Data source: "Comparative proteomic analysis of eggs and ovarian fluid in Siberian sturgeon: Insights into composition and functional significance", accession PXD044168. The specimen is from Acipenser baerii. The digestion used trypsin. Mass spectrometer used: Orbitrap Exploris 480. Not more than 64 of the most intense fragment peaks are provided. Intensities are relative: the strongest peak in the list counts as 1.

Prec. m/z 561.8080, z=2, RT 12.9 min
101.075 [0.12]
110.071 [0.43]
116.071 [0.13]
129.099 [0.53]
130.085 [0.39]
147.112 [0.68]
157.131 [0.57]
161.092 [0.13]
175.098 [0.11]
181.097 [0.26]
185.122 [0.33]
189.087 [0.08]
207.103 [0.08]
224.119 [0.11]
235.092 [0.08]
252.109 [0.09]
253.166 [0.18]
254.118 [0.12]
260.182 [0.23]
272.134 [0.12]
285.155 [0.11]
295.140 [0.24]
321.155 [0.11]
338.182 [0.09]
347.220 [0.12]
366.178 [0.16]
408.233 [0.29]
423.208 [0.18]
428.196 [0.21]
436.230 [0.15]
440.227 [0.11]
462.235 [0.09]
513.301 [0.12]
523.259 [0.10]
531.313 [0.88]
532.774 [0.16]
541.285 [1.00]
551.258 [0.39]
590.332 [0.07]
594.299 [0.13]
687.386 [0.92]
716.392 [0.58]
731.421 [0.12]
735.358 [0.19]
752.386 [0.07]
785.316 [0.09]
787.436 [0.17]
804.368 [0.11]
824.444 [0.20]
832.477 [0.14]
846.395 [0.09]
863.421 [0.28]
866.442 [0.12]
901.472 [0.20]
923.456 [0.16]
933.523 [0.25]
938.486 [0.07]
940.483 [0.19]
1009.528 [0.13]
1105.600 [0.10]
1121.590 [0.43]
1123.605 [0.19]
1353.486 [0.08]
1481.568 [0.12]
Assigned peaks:
- 110.071: imm H
- 130.085: y1-NH3
- 147.112: y1
- 157.131: a2
- 408.233: a4
- 423.208: b8-H2O++
- 428.196: internal PAMQ
- 436.230: b4
- 590.332: y5
- 687.386: y6
- 735.358: b7
- 824.444: y7
- 846.395: b8-NH3
- 863.421: b8
- 938.486: y8
- 1009.528: y9
ID: LANHPAMQIK, probability 99%
Mods: none | Mass error: -0.1 ppm | Share of listed intensity explained: 34% | Bond coverage: 8 of 9 | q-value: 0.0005 | Precursor neutral mass: 1121.601 Da | Order not shown by the fragments: A6-M7